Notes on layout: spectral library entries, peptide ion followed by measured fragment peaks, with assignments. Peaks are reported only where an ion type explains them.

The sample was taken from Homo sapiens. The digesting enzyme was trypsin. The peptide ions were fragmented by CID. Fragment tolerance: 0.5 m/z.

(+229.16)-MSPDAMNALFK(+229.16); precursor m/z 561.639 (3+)
376.24 29 y1
377.28 6 y1 13C
431.83 4 b6^2+
488.98 17 b7^2+
523.32 56 y2
524.40 100 b8^2+
555.79 4 precursor-18^3+
580.89 44 b9^2+
636.28 11 y3
637.33 4 y3 13C
654.13 27 b10^2+
707.31 2 y4
731.33 3 b5
862.30 3 b6
1047.55 4 b8
Probability: 99%

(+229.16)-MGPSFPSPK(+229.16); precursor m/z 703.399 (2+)
333.28 12 a1
361.25 26 b1
376.32 9 y1
418.16 26 b2
473.29 69 y2
474.23 9 y2 13C
560.36 8 y3
602.26 18 b4
657.36 100 y4
658.37 19 y4 13C
694.51 19 precursor-18^2+
731.37 12 b5-18
749.35 53 b5
750.45 10 b5 13C
804.34 13 y5
933.43 28 b7
934.47 9 b7 13C
988.75 37 y7
Probability: 99%

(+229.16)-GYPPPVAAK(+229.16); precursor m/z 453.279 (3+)
259.95 10 y3^2+
274.39 21 b3^2+
287.28 4 b1
322.89 53 b4^2+
357.63 2 y5^2+
371.36 100 b5^2+
376.31 36 y1
377.33 6 y1 13C
420.94 96 b6^2+
422.23 17 a2
447.32 48 y2
448.23 11 y2 13C
492.00 35 b8^2+
518.33 52 y3
519.38 9 y3 13C
547.31 5 b3
617.41 9 y4
618.42 2 y4 13C
714.42 7 y5
715.34 3 y5 13C
840.43 6 b6
841.45 2 b6 13C
Probability: 99%

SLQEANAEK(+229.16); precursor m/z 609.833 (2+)
329.26 13 b3
376.37 73 y1
377.37 6 y1 13C
440.24 4 b4-18
458.29 16 b4
505.33 100 y2
506.30 10 y2 13C
509.86 77 y7^2+
511.26 13 b5-18
529.27 33 b5
530.23 5 b5 13C
576.26 53 y3
577.31 11 y3 13C
601.13 57 precursor-18^2+
626.25 18 b6-17
643.25 17 b6
673.36 3 y4-17
690.40 78 y4
691.47 9 y4 13C
696.25 6 b7-18
697.22 26 b7-17
698.21 6 b7-17 13C
714.33 41 b7
715.36 7 b7 13C
761.40 36 y5
826.29 20 b8-17
843.30 20 b8
844.31 6 b8 13C
890.48 31 y6
891.51 6 y6 13C
Probability: 90%